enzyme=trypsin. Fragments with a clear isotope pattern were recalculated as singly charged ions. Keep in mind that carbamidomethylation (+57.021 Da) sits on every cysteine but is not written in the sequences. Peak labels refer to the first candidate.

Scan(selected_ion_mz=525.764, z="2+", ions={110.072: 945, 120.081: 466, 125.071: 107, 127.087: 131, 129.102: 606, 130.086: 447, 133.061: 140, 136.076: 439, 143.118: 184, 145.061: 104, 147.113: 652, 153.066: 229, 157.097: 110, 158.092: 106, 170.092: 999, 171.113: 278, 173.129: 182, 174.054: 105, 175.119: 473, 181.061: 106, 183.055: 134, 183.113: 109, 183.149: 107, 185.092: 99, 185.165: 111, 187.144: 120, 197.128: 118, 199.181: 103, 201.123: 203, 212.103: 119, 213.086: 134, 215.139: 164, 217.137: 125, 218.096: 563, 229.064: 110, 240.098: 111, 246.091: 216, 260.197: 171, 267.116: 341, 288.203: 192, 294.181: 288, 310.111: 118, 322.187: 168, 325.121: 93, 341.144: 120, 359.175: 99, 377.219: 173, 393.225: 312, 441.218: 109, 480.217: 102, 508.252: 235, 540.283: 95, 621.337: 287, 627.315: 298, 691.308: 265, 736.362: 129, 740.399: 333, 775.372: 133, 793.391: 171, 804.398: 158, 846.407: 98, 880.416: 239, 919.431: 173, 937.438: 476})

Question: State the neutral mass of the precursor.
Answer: 1049.513 Da, obtained as 2 × (m/z − 1.00728).

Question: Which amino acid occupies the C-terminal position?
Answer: Arginine, R.

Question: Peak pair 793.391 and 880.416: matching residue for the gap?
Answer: The gap equals 87.025 and corresponds to serine (S), which has a residue mass of 87.032.

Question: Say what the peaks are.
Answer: 175.119 (y1 +R); 322.187 (y2 +F); 393.225 (y3 +A); 508.252 (y4 +D); 621.337 (y5 +L); 736.362 (y6 +D); 793.391 (y7 +G); 880.416 (y8 +S); 937.438 (y9 +G); 171.113 (b2 +LG); 158.092 (y1-NH3); 775.372 (y7-H2O); 919.431 (y9-H2O); 143.118 (a2); 120.081 (imm F)

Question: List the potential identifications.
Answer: LGSGDLDAFR
Match confidence: 0.99